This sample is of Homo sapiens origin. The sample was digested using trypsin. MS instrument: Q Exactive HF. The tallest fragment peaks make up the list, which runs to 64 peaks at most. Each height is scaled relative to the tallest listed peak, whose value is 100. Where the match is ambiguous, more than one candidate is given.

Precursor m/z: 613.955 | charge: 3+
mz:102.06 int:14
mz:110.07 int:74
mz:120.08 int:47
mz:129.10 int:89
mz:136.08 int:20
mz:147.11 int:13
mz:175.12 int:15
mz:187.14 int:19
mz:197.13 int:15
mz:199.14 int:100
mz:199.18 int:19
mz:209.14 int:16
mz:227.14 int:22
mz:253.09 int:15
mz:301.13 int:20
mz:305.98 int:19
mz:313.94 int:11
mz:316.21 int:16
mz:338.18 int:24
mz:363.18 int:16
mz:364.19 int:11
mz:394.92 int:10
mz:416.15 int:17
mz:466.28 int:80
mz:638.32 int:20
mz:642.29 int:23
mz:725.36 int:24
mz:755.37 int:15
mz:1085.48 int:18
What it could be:
* (+26)-SLYHDISGDTSGDYRK, 40%
Precursor neutral mass: 1838.843 Da
Explained peaks:
| m/z | ion |
|---|---|
| 199.14 | a2 |
| 129.10 | y1-H2O |
| 466.28 | y3 |
| 110.07 | immonium H |
| 725.36 | y6 |
| 642.29 | b5 |
| 227.14 | b2 |
| 638.32 | y5 |
| 301.13 | int(YH) |
| 136.08 | immonium Y |
| 1085.48 | y10 |
| 416.15 | int(YHD) |
| 363.18 | y6++ |
| 253.09 | int(HD) |
| 755.37 | b6 |
| 147.11 | y1 |